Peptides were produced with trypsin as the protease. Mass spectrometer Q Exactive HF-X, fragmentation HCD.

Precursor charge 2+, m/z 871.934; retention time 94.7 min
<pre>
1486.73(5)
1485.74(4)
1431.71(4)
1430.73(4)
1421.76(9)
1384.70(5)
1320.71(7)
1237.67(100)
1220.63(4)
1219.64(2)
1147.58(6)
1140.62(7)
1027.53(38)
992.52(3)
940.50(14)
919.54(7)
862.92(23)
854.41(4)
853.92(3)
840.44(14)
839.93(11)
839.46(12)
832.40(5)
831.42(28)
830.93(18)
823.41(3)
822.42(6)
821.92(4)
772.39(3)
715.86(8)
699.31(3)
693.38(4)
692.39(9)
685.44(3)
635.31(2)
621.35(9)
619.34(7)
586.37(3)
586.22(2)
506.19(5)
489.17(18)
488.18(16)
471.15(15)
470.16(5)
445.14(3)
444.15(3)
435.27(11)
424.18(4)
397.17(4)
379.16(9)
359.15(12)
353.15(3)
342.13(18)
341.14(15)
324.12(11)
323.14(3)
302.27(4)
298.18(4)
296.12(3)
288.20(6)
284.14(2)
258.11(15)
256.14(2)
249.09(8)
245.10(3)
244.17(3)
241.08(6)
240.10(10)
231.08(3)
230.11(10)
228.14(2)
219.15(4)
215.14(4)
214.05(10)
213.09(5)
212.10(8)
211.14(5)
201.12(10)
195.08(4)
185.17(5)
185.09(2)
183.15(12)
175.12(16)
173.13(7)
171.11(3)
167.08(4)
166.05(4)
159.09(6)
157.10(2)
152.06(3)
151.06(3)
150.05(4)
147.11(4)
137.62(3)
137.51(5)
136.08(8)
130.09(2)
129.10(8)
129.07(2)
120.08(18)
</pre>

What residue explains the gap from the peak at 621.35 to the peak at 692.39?
Taking the difference yields 71.04, in agreement with alanine (A), residue mass 71.04.

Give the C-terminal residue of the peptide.
Arginine (R).

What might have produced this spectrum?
{"QETM(ox)PLSTFAWFLR": "secure"}

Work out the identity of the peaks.
y1 +R (175.12); y2 +L (288.20); y3 +F (435.27); y4 +W (621.35); y5 +A (692.39); y6 +F (839.46); y7 +T (940.50); y8 +S (1027.53); y9 +L (1140.62); y10 +P (1237.67); y10++ (619.34); y11 +M(ox) (1384.70); y12 +T (1485.74); b2 +QE (258.11); b3 +T (359.15); b4 +M(ox) (506.19); y6-NH3 (822.42); y10-H2O (1219.64); y10-NH3 (1220.63); y11-CH4SO (1320.71); y12-CH4SO (1421.76); b2-H2O (240.10); b2-NH3 (241.08); b3-H2O (341.14); b3-NH3 (342.13); b4-H2O (488.18); b4-NH3 (489.17); b5-NH3 (586.22); a2 (230.11); prec-CH4SO++ (839.93); prec-H2O++ (862.92); int(LS-CO) (173.13); int(PL-CO) (183.15); int(LS) (201.12); int(PL) (211.14); int(TM(ox)-H2O) (231.08); int(M(ox)P) (245.10); int(TM(ox)) (249.09); int(PLS) (298.18); imm F (120.08); imm W (159.09); prec-CH4SO++ M+1 (840.44); y12 M+1 (1486.73)

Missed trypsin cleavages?
No, none.

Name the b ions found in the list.
b2, b3 and b4.